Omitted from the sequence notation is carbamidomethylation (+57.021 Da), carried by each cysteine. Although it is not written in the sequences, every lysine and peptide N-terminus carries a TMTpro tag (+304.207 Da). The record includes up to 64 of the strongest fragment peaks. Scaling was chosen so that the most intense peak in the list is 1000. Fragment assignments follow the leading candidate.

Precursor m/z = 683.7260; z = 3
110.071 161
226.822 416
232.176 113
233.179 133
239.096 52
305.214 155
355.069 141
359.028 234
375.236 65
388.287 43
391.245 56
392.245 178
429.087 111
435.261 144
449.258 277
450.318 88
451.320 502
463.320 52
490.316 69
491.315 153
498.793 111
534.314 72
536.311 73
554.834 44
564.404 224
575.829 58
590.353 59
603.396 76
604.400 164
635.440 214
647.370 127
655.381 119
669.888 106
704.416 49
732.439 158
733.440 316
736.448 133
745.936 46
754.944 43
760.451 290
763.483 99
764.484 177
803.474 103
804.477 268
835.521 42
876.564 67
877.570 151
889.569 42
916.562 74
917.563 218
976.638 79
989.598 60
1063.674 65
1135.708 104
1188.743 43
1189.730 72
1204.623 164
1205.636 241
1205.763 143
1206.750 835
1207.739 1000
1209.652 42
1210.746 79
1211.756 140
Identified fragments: 451.320 y1 | 564.404 y2 | 736.448 y4 | 835.521 y5 | 647.370 b3 | 760.451 b4 | 449.258 b5++ | 498.793 b6++ | 534.314 b7++ | 989.598 y7-CH4SO | 110.071 immonium H | 305.214 whole tag
Top candidate: LDNLHVAM(+15.99)VGDLK
Confidence: 99%
Formula: C78[13C]14H155N19[15N]4O26S; Calculated mass: 2048.1585 Da; Precursor error: -1.2 ppm; Bond coverage: 9 of 12; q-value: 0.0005; Stretches of unproven order: L1-N3, G10-D11
Probable co-eluting peptide: SVIEALK (2+), giving 491.315 b2 | 604.400 b3 | 635.440 y3 | 733.440 b4 | 764.484 y4 | 804.477 b5 | 877.570 y5 | 917.563 b6 | 976.638 y6

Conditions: Cleaved with trypsin. The mass spectrometer was Orbitrap Fusion Lumos.